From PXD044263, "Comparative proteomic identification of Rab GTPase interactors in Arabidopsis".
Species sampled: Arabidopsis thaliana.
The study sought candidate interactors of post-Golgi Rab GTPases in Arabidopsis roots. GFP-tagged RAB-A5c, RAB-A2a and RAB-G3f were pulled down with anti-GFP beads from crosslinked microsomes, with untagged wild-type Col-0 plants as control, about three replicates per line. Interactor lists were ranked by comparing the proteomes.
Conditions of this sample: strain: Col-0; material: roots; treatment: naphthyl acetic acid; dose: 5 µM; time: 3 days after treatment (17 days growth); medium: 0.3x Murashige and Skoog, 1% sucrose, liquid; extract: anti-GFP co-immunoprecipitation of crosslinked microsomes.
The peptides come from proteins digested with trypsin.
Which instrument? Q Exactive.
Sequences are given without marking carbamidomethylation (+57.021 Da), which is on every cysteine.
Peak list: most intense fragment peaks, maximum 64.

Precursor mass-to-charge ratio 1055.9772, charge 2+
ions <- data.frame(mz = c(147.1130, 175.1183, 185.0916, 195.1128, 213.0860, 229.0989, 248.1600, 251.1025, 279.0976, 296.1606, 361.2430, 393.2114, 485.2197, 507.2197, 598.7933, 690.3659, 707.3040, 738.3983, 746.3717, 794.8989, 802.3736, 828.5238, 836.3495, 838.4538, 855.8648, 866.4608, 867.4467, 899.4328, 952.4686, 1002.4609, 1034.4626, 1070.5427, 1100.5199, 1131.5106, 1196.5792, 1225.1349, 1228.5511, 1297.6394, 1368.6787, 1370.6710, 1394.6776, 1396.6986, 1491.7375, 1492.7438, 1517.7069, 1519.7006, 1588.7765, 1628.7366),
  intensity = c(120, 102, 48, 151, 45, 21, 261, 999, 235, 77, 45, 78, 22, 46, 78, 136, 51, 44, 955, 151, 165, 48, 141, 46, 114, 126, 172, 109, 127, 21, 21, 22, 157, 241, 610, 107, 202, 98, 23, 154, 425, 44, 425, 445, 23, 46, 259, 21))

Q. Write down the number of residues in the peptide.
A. Length: 18 residues.

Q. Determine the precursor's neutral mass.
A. 2109.940 Da. Working: subtract the proton mass 1.00728 from the m/z, then multiply by 2.

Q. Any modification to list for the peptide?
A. None to report.

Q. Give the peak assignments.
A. y1 147.11, internal-DP-CO 185.09, internal-PP 195.11, internal-DP 213.09, y2 248.16, a2 251.10, b2 279.10, internal-PPT 296.16, y3 361.24, internal-PPPT 393.21, internal-PFFD 507.22, y10++ 598.79, y6 690.37, internal-PFFDAE 707.30, y13++ 746.37, y14++ 794.90, y8 952.47, y10 1196.58, y11 1297.64, y12 1394.68, y13 1491.74, y13 M+1 1492.74, y14 1588.78

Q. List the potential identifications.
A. DYEDPPPTPFFDAEELTK [0.99]

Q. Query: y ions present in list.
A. y1, y2, y3, y6, y8, y10, y11, y12, y13 and y14.

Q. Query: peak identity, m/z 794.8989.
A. The peak at m/z 794.8989 is y14++: the last 14 residues (PPPTPFFDAEELTK), charge 2+.

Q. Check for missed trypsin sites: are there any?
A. No.

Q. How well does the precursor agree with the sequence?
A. We calculate m/z 1055.9782, so the error is -1.0 ppm.